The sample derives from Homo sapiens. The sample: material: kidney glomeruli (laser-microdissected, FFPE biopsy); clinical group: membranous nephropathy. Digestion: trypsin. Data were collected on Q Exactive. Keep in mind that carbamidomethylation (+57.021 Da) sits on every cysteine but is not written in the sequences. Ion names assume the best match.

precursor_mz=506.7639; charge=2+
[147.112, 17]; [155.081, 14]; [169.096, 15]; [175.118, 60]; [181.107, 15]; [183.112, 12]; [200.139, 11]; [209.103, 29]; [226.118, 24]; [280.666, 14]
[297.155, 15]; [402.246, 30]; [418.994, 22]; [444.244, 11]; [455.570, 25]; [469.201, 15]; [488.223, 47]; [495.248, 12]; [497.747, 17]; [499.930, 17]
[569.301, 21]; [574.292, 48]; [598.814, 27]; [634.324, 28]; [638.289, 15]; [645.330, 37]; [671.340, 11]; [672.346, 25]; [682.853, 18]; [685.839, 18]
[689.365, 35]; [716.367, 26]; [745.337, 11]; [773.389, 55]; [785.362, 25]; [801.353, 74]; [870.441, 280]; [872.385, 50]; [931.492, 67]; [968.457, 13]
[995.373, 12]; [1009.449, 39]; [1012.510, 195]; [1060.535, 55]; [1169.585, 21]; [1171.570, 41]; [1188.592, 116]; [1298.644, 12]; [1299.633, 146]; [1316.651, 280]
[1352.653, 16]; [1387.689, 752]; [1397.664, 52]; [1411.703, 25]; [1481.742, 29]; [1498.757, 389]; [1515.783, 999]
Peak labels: [(175.118, "y1"), (402.246, "y4"), (574.292, "y6"), (645.330, "y7"), (716.367, "y8"), (773.389, "y9"), (870.441, "y10"), (297.155, "b4"), (1012.510, "prec")]
Leading candidate: AAPGAAGN[Deamidated]GAVR (85%)
Precursor error: +3.4 ppm; Matched intensity: 17%; Bonds covered: 7 of 11; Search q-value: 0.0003; Protein's organism: Homo sapiens; Observed mass: 1011.513 Da; Order taken from the database: G7-N8, G9-V11